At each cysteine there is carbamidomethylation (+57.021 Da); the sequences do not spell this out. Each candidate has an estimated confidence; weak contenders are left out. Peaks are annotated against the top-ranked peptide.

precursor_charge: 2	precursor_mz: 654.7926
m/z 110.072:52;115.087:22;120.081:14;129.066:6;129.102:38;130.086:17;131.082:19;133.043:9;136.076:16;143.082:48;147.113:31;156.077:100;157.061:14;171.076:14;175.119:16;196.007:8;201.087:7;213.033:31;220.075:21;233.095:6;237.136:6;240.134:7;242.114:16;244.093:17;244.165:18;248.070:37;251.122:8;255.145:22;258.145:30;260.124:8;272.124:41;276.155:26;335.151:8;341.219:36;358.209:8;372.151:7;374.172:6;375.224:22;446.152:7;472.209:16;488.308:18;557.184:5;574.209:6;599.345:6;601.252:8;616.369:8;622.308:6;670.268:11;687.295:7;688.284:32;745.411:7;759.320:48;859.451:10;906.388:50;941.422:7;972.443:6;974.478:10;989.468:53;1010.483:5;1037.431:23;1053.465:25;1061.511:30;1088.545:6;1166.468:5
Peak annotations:
ion	m/z
y(1) +K	147.113
y(2) +E	276.155
y(3) +V	375.224
y(4) +L	488.308
y(5) +Q	616.369
y(6) +E	745.411
y(7) +N	859.451
y(8) +D	974.478
y(9) +S	1061.511
b(2) +SC	248.070
y(1)-18	129.102
y(1)-17	130.086
y(2)-18	258.145
y(5)-17	599.345
a(2)	220.075
internal QLV	341.219
internal NEQ	372.151
internal SDNE	446.152
imm(C(cam))	133.043
Candidates:
1. SCSDNEQLVEK, firm
Formula: C51H85N15O23S | Monoisotopic mass: 1307.5663 Da | Mass error: +3.3 ppm | Share of listed intensity explained: 30% | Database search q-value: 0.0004 | Precursor neutral mass: 1307.571 Da | Residues the ladder does not order: S1-C2

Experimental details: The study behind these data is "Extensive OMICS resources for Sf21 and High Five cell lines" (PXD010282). Organisms in this study: Spodoptera frugiperda and Trichoplusia ni. Experimental condition: strain: Sf21; material: cells; extract: tryptic peptides, high pH reversed-phase prefractionated; method: MaxQuant Andromeda peak list, HCD FTMS. Proteins were cut into peptides with trypsin. The peak lists were processed by MaxQuant, which moves fragments of known charge to their 1+ m/z.